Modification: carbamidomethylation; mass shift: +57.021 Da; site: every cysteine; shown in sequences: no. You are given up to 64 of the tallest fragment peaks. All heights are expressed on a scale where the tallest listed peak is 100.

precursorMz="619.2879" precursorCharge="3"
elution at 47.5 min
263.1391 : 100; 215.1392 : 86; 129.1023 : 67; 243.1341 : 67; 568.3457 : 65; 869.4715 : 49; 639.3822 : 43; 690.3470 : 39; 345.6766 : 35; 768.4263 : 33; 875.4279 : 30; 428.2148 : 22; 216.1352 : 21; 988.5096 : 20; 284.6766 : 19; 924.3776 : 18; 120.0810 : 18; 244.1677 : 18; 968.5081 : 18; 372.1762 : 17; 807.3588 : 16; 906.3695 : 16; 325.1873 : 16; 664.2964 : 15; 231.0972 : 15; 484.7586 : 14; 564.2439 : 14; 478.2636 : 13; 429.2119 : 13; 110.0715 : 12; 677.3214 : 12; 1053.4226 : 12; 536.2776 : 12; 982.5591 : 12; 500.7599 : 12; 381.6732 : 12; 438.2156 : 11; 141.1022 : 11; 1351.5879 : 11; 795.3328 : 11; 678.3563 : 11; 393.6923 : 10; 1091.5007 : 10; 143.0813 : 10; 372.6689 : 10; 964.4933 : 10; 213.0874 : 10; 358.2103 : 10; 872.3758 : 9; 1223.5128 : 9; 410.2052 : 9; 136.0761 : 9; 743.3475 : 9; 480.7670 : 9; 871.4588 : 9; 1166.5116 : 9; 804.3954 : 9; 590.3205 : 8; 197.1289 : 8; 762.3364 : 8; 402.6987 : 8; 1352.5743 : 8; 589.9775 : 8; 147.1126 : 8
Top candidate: LEEMGFKDTDPDSKPF
Conf.: strong, 85%
Mods: none
Formula: C82H122N18O29S
Theoretical neutral mass: 1854.8346 Da
Matched intensity: 34%
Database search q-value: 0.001
Observed mass: 1854.842 Da
Order not shown by the fragments: L1-E2, G5-D10, P11-D12, S13-K14, P15-F16
Identified fragments:
263.1391 : 100 <y2>; 215.1392 : 86 <a2>; 129.1023 : 67 <none>; 243.1341 : 67 <b2>; 568.3457 : 65 <none>; 869.4715 : 49 <none>; 639.3822 : 43 <none>; 690.3470 : 39 <y6>; 345.6766 : 35 <y6(2+)>; 768.4263 : 33 <none>; 875.4279 : 30 <none>; 428.2148 : 22 <internal PDSK>; 216.1352 : 21 <none>; 988.5096 : 20 <none>; 284.6766 : 19 <none>; 924.3776 : 18 <none>; 120.0810 : 18 <imm F>; 244.1677 : 18 <none>; 968.5081 : 18 <none>; 372.1762 : 17 <b3>; 807.3588 : 16 <y14(2+)>; 906.3695 : 16 <none>; 325.1873 : 16 <none>; 664.2964 : 15 <none>; 231.0972 : 15 <none>; 484.7586 : 14 <none>; 564.2439 : 14 <none>; 478.2636 : 13 <y4>; 429.2119 : 13 <none>; 110.0715 : 12 <none>; 677.3214 : 12 <y12(2+)>; 1053.4226 : 12 <none>; 536.2776 : 12 <none>; 982.5591 : 12 <none>; 500.7599 : 12 <none>; 381.6732 : 12 <none>; 438.2156 : 11 <none>; 141.1022 : 11 <none>; 1351.5879 : 11 <none>; 795.3328 : 11 <none>; 678.3563 : 11 <none>; 393.6923 : 10 <none>; 1091.5007 : 10 <none>; 143.0813 : 10 <none>; 372.6689 : 10 <none>; 964.4933 : 10 <none>; 213.0874 : 10 <none>; 358.2103 : 10 <none>; 872.3758 : 9 <none>; 1223.5128 : 9 <none>; 410.2052 : 9 <none>; 136.0761 : 9 <none>; 743.3475 : 9 <none>; 480.7670 : 9 <none>; 871.4588 : 9 <none>; 1166.5116 : 9 <b10>; 804.3954 : 9 <none>; 590.3205 : 8 <none>; 197.1289 : 8 <none>; 762.3364 : 8 <none>; 402.6987 : 8 <none>; 1352.5743 : 8 <none>; 589.9775 : 8 <none>; 147.1126 : 8 <none>

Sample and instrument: The sample was obtained from Mus musculus. The peptides result from digestion with trypsin. Note that the data were acquired on Orbitrap Exploris 480 with HCD fragmentation.